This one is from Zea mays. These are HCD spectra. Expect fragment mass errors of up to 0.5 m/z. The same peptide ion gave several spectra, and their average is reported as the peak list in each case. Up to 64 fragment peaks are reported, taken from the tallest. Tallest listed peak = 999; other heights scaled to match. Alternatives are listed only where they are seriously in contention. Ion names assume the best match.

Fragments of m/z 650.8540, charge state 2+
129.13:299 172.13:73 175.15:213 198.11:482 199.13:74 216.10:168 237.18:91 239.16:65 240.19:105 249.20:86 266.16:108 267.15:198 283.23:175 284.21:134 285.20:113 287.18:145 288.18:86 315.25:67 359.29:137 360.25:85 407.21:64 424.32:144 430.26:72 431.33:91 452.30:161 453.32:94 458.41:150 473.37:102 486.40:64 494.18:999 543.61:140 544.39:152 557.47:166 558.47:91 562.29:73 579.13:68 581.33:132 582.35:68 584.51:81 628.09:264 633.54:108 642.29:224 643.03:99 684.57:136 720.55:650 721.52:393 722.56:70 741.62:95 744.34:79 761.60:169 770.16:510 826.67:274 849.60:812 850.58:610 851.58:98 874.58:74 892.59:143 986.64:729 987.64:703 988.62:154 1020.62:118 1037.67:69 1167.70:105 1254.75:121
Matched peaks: y1+ (175.15), y3+ (359.29), y4+ (458.41), y5+ (557.47), y6+ (720.55), y7+ (849.60), y8+ (986.64), y8++ (494.18), y9++ (543.61), y10++ (579.13), b3+ (216.10), b4+ (315.25), b5+ (452.30), b6+ (581.33), b7+ (744.34), b3-H2O+ (198.11), a4+ (287.18), a5+ (424.32), b6+ isotope (582.35), y6+ isotope (721.52)
Candidates:
#1 GSAVHEYVVALR 99%
PTMs: none; Molecular formula: C58H93N17O17; Calculated mass: 1299.6935 Da; Matched intensity: 47%